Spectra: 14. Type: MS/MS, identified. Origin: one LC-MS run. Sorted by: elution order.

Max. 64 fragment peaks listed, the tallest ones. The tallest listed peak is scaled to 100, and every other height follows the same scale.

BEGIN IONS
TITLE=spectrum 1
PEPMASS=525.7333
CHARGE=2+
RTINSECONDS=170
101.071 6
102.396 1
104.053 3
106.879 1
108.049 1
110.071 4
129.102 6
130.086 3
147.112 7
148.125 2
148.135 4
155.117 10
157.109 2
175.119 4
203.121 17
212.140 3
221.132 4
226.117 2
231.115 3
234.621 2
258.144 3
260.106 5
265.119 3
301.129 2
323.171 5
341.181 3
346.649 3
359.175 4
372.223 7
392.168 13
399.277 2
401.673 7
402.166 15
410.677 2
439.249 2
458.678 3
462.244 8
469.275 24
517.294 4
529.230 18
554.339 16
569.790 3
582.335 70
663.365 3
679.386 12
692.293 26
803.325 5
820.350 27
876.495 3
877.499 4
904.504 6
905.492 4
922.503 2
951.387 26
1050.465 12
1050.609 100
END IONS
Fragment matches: y1 = 175.119; y3 = 392.168; y4 = 529.230; y4²⁺ = 265.119; y5 = 692.293; y5²⁺ = 346.649; y6 = 820.350; y6²⁺ = 410.677; y7 = 951.387; b2 = 231.115; b3 = 359.175; y1-H2O = 157.109; y6-NH3 = 803.325; y6-NH3²⁺ = 402.166; a2 = 203.121; parent = 1050.465; imm(Q) = 101.071; imm(M) = 104.053; imm(H) = 110.071
Match: VMQYHGC(cam)R (confident)

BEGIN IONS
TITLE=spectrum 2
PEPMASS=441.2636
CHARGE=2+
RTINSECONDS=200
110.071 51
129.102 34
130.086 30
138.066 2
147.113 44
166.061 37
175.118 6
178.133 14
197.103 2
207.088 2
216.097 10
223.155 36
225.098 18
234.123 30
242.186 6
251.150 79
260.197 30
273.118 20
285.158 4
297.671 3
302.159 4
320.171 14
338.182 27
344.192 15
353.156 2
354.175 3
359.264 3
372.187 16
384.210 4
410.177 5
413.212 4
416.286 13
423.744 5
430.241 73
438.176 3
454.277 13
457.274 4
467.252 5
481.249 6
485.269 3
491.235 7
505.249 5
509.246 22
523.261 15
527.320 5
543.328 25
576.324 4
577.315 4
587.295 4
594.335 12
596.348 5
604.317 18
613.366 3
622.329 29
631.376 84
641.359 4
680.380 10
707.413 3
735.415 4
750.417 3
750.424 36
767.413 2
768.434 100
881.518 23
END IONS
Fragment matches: y1 = 147.113; y2 = 260.197; y3 = 359.264; y4 = 416.286; y6 = 631.376; y7 = 768.434; b2 = 251.150; b3 = 338.182; b5 = 523.261; b6 = 622.329; b7 = 735.415; y1-H2O = 129.102; y1-NH3 = 130.086; y2-H2O = 242.186; y5-NH3 = 527.320; y6-H2O = 613.366; y7-H2O = 750.424; b3-H2O = 320.171; b5-H2O = 505.249; b6-H2O = 604.317; a2 = 223.155; a6 = 594.335; parent = 881.518; internal-HS-CO = 197.103; internal-HS-H2O = 207.088; internal-SQ = 216.097; internal-HS = 225.098; internal-SQG = 273.118; internal-HSQ = 353.156; internal-SQGV = 372.187; internal-HSQG = 410.177; imm(H) = 110.071
Match: LHSQGVLK (confident)

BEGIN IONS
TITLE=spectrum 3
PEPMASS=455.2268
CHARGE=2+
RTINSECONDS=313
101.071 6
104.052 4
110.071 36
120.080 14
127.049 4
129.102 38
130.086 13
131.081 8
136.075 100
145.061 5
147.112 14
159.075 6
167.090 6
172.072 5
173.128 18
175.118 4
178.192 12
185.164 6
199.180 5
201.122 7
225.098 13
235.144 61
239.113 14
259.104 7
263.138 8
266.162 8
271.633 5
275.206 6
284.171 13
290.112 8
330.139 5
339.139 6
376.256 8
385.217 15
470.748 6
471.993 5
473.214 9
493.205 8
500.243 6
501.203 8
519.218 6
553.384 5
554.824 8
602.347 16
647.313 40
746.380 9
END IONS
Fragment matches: y1 = 147.112; y2 = 284.171; y3 = 385.217; y4 = 500.243; y5 = 647.313; y6 = 746.380; b2 = 263.138; y1-H2O = 129.102; y1-NH3 = 130.086; y2-H2O = 266.162; a2 = 235.144; internal-TH = 239.113; internal-FDTH = 501.203; imm(H) = 110.071; imm(F) = 120.080; imm(Y) = 136.075
Match: YVFDTHK (confident)

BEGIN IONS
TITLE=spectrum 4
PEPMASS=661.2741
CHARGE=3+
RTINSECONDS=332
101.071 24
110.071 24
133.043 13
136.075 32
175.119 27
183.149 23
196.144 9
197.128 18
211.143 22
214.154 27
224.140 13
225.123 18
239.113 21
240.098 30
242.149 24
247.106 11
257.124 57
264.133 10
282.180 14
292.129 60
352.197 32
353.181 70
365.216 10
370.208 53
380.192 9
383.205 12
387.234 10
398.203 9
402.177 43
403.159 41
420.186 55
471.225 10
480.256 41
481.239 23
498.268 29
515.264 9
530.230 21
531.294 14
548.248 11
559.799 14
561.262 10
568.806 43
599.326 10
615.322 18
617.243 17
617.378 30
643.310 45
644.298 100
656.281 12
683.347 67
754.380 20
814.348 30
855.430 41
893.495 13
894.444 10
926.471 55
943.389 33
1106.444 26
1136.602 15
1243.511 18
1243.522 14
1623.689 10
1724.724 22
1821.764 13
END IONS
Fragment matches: y1 = 175.119; y5 = 656.281; y7 = 814.348; y8 = 943.389; y9 = 1106.444; y10 = 1243.511; y13 = 1623.689; y14 = 1724.724; y15 = 1821.764; a1 = 133.043; imm(H) = 110.071; imm(Y) = 136.075
Match: C(cam)PTGWHHYEGTASC(cam)YR (confident)

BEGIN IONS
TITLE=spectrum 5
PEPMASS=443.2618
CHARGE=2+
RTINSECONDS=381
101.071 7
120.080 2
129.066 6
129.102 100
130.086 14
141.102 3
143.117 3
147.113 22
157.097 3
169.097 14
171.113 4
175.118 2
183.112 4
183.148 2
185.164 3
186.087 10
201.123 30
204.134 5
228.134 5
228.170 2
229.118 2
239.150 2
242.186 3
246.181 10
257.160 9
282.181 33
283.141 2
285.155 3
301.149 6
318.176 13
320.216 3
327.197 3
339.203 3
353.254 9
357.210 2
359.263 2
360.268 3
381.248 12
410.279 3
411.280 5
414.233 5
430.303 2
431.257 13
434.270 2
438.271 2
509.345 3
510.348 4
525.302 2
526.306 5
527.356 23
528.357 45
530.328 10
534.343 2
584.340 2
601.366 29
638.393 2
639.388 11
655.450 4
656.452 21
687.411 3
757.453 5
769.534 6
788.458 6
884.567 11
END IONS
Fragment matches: y1 = 147.113; y2 = 204.134; y3 = 318.176; y4 = 431.257; y5 = 530.328; y6 = 601.366; y8 = 757.453; b2 = 129.066; b3 = 186.087; b4 = 285.155; y1-H2O = 129.102; y1-NH3 = 130.086; y3-NH3 = 301.149; y4-NH3 = 414.233; y6-NH3 = 584.340; a2 = 101.071; a4 = 257.160; internal-AGV = 228.134
Match: GAGVAVLNGK (confident)

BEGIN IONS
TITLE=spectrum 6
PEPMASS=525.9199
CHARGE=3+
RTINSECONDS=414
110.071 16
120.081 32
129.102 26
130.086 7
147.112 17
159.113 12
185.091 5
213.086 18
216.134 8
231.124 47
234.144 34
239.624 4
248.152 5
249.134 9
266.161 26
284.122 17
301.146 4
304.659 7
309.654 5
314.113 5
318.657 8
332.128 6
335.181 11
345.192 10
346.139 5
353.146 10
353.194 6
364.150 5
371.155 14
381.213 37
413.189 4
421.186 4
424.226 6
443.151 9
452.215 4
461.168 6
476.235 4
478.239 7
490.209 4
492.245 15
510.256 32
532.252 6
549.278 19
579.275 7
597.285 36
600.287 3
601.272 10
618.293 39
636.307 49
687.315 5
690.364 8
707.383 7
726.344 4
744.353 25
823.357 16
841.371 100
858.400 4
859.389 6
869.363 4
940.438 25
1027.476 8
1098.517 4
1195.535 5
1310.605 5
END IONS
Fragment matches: y1 = 147.112; y2 = 234.144; y5 = 549.278; y6 = 636.307; b8 = 940.438; b9 = 1027.476; y1-H2O = 129.102; y1-NH3 = 130.086; y2-H2O = 216.134; y5-NH3 = 532.252; y6-H2O²⁺ = 309.654; y12-NH3²⁺ = 687.315; b7-H2O²⁺ = 413.189; internal-PPSSDI = 597.285
Match: KGWNMEPPSSDISK (fairly confident)

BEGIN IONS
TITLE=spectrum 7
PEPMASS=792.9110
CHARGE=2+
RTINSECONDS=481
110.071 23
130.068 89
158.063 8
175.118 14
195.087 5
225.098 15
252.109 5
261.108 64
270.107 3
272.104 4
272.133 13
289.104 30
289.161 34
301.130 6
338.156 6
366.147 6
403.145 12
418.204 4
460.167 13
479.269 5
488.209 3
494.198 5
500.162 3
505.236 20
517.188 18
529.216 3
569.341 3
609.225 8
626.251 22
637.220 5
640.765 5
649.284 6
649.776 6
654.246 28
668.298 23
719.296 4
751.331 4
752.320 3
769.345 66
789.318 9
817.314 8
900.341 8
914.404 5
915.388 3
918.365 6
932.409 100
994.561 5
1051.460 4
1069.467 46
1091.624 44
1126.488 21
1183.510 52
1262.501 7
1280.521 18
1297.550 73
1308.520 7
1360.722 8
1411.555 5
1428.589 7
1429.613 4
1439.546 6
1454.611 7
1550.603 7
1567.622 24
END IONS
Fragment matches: y1 = 175.118; y5 = 569.341; y10 = 994.561; y11 = 1091.624; y14 = 1360.722; b2 = 225.098; b5 = 494.198; imm(H) = 110.071
Match: SHPGDPPSGLAPPLSR (fairly confident)

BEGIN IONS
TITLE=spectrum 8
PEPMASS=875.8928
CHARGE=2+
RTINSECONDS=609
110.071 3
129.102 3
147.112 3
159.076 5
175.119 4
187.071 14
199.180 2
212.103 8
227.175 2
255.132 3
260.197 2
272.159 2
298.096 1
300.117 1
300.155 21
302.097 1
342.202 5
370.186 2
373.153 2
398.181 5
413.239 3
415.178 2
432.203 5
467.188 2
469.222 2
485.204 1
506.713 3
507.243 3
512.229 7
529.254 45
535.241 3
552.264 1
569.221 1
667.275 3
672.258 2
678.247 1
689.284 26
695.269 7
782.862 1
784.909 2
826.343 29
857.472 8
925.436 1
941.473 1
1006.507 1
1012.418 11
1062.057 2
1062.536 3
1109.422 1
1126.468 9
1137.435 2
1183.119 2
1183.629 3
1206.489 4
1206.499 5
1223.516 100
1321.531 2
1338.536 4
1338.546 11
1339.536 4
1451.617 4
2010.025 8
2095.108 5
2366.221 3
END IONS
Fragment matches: y1 = 175.119; y3 = 432.203; y4 = 529.254; y5 = 689.284; y6 = 826.343; y7 = 1012.418; y7²⁺ = 506.713; y8 = 1126.468; y9 = 1223.516; y10 = 1338.546; y11 = 1451.617; y12²⁺ = 782.862; b2 = 187.071; b3 = 300.155; b4 = 413.239; b8 = 925.436; y3-NH3 = 415.178; y4-NH3 = 512.229; y5-NH3 = 672.258; y9-NH3 = 1206.489; a2 = 159.076; a3 = 272.159; internal-LL-CO = 199.180; internal-PN = 212.103; internal-LL = 227.175; internal-HC(cam) = 298.096; internal-LLD = 342.202; internal-PNW = 398.181; internal-PNWH = 535.241; internal-PNWHC(cam) = 695.269; imm(H) = 110.071
Match: DALLDPNWHC(cam)PPC(cam)R (confident)

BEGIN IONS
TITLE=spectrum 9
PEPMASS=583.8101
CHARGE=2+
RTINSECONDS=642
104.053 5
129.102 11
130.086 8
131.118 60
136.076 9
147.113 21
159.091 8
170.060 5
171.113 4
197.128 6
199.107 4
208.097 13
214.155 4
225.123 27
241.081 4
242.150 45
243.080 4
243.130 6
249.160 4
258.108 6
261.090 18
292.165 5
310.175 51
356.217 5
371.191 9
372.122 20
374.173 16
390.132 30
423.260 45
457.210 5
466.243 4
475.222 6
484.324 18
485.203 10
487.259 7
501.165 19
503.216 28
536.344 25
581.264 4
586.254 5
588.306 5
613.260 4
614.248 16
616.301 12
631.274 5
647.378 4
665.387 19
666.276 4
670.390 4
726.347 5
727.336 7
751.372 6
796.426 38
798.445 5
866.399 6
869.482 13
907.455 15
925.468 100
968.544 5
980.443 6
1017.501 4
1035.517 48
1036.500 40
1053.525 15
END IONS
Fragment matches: y1 = 147.113; y2 = 310.175; y3 = 423.260; y4 = 536.344; y5 = 665.387; y6 = 796.426; y7 = 925.468; y8 = 1053.525; b2 = 242.150; b3 = 371.191; b5 = 631.274; y1-H2O = 129.102; y1-NH3 = 130.086; y2-H2O = 292.165; y5-H2O = 647.378; y7-H2O = 907.455; y8-H2O = 1035.517; y8-NH3 = 1036.500; b2-NH3 = 225.123; b4-NH3 = 485.203; b5-H2O = 613.260; b5-NH3 = 614.248; b6-H2O = 726.347; b6-NH3 = 727.336; a2 = 214.155; internal-EM-H2O = 243.080; internal-QE = 258.108; internal-EM = 261.090; internal-EIL = 356.217; internal-EME-H2O = 372.122; internal-MEI = 374.173; internal-EME = 390.132; internal-MEIL = 487.259; internal-EMEI = 503.216; imm(M) = 104.053; imm(Y) = 136.076
Match: LQEMEILYK (confident)

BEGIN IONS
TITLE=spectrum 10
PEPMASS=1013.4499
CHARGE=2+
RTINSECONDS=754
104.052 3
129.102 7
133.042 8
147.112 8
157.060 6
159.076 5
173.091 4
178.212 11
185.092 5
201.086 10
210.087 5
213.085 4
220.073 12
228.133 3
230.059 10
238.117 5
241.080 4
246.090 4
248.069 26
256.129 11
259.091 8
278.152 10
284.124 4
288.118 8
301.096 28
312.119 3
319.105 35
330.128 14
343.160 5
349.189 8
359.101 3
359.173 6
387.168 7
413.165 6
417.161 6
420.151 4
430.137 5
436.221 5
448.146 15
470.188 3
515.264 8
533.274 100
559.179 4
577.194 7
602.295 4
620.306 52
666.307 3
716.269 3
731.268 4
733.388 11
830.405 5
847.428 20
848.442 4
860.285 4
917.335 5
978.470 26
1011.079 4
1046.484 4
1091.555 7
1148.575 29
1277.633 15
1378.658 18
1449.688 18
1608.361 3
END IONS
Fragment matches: y1 = 147.112; y2 = 278.152; y3 = 349.189; y4 = 436.221; y5 = 533.274; y6 = 620.306; y7 = 733.388; y8 = 847.428; y9 = 978.470; y10 = 1091.555; y11 = 1148.575; y13 = 1378.658; y14 = 1449.688; b2 = 248.069; b3 = 319.105; b4 = 448.146; b5 = 577.194; y1-H2O = 129.102; y5-H2O = 515.264; y6-H2O = 602.295; y8-NH3 = 830.405; b2-H2O = 230.059; b3-H2O = 301.096; b4-H2O = 430.137; b5-H2O = 559.179; b7-H2O = 731.268; b9-H2O = 917.335; a1 = 133.042; a2 = 220.073; a4 = 420.151; internal-SA = 159.076; internal-AT = 173.091; internal-SP = 185.092; internal-AE = 201.086; internal-NL = 228.133; internal-PSA-H2O = 238.117; internal-EE-H2O = 241.080; internal-MN = 246.090; internal-PSA = 256.129; internal-EE = 259.091; internal-SAE = 288.118; internal-AEE-H2O = 312.119; internal-AEE = 330.128; internal-SPSA = 343.160; internal-LMN = 359.173; internal-PSAM = 387.168; internal-SAEE = 417.161; imm(M) = 104.052
Match: C(cam)SAEEATEGLMNLSPSAMK (confident)

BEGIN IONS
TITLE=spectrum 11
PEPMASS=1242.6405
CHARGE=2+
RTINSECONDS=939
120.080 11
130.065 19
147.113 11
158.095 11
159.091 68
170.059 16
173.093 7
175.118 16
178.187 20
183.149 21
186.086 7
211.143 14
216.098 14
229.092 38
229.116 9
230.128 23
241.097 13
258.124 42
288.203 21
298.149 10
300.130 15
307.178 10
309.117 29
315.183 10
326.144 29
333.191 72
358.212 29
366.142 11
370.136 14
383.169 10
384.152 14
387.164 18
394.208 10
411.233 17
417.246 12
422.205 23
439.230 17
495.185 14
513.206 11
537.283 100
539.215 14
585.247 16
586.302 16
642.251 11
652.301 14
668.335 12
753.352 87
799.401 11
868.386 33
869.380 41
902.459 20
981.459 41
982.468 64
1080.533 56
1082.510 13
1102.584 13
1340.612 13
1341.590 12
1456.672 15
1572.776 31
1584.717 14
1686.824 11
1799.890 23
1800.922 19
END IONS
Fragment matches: y1 = 175.118; y2 = 288.203; y3 = 417.246; y7 = 902.459; y9 = 1102.584; y13 = 1572.776; y15 = 1799.890; b2 = 229.092; b3 = 326.144; b4 = 439.230; b5 = 586.302; b7 = 799.401; y1-NH3 = 158.095; b3-NH3 = 309.117; b4-NH3 = 422.205; b6-NH3 = 668.335; a3 = 298.149; a4 = 411.233; internal-PLF = 358.212; imm(F) = 120.080
Match: NNPLFVNLNNELTVEEQVEIR (confident)

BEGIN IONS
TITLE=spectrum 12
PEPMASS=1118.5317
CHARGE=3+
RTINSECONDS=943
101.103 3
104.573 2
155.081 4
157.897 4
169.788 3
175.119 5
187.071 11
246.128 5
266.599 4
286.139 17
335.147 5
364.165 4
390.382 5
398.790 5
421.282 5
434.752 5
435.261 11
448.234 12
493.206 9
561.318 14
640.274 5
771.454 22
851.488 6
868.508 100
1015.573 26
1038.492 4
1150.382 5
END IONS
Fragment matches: y1 = 175.119; y2 = 335.147; y3 = 448.234; y4 = 561.318; y6 = 771.454; y7 = 868.508; y7²⁺ = 434.752; y8 = 1015.573; b2 = 187.071; b3 = 286.139; b9 = 1038.492; internal-GP = 155.081; internal-PPII = 421.282; internal-PEHE = 493.206; internal-PEHEF = 640.274
Match: GEVIPEHEFATGPVC(cam)LDDENEFPPIILC(cam)R (fairly confident)

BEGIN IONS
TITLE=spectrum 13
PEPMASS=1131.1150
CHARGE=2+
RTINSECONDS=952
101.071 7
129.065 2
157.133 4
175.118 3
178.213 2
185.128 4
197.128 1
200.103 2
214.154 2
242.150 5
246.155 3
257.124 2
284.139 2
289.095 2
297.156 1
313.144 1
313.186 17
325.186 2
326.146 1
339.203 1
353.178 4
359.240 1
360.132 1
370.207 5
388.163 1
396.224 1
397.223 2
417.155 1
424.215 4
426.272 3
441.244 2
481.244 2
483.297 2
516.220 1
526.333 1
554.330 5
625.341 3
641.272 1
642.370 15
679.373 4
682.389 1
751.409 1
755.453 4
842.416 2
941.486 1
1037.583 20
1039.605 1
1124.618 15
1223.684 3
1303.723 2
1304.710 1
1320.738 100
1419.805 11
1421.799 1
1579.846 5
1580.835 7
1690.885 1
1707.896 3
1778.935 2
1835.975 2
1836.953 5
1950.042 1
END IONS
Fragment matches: y1 = 175.118; y2 = 246.155; y3 = 359.240; y5 = 642.370; y6 = 755.453; y9 = 1037.583; y10 = 1124.618; y11 = 1223.684; y12 = 1320.738; y13 = 1419.805; y14 = 1579.846; y15 = 1707.896; y16 = 1778.935; b2 = 185.128; b3 = 313.186; b4 = 426.272; b5 = 483.297; b6 = 554.330; b7 = 682.389; b8 = 842.416; b9 = 941.486; y5-NH3 = 625.341; y12-NH3 = 1303.723; y15-NH3 = 1690.885; a2 = 157.133; a6 = 526.333; internal-GA = 129.065; internal-VP = 197.128; internal-AQ = 200.103; internal-LQ-CO = 214.154; internal-LQ = 242.150; internal-GAQ = 257.124; internal-PW = 284.139; internal-QC(cam) = 289.095; internal-QLP = 339.203; internal-AQC(cam) = 360.132; internal-QIGA = 370.207; internal-QC(cam)V = 388.163; internal-PGQL = 396.224; internal-LPW = 397.223; internal-GAQC(cam) = 417.155; imm(Q) = 101.071
Match: ALQIGAQC(cam)VPVSPGQLPWLAR (confident)

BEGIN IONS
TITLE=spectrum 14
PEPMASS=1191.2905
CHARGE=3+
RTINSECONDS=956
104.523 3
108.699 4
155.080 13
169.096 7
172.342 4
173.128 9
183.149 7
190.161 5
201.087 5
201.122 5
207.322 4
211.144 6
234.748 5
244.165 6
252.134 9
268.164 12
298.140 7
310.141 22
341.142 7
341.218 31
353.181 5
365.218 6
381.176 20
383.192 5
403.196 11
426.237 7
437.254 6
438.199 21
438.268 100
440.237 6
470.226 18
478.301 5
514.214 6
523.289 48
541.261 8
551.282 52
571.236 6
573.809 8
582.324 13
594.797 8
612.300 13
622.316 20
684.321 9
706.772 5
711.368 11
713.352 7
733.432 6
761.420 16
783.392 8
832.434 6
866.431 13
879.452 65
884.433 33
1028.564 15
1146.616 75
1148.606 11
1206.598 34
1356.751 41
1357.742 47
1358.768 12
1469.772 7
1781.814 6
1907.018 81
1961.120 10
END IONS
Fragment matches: y2 = 244.165; y3 = 341.218; y4 = 438.268; y6 = 582.324; y7 = 711.368; y9 = 879.452; y9²⁺ = 440.237; y12 = 1146.616; y12²⁺ = 573.809; y14 = 1356.751; y20 = 1907.018; b2 = 201.122; b9 = 884.433; y8-NH3²⁺ = 383.192; b9-H2O = 866.431; b13-H2O = 1206.598; a2 = 173.128; internal-GP = 155.080; internal-PA = 169.096; internal-LP-CO = 183.149; internal-AE = 201.087; internal-LP = 211.144; internal-LGP = 268.164; internal-AEP = 298.140; internal-PPD = 310.141; internal-PDAG = 341.142; internal-VAPP = 365.218; internal-APPD = 381.176; internal-PPDAG = 438.199; internal-PATAE = 470.226; internal-PLPGL = 478.301; internal-PDTAE = 514.214; internal-PATAEA = 541.261; internal-PPDAGL = 551.282
Match: TVLGPDTAEPATAEAAVAPPDAGLPLPGLPAEGSPPPK (fairly confident)

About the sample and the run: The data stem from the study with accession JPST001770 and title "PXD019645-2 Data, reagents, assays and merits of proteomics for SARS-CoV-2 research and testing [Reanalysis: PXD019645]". For digestion, trypsin was used. Which instrument? Orbitrap Fusion Lumos.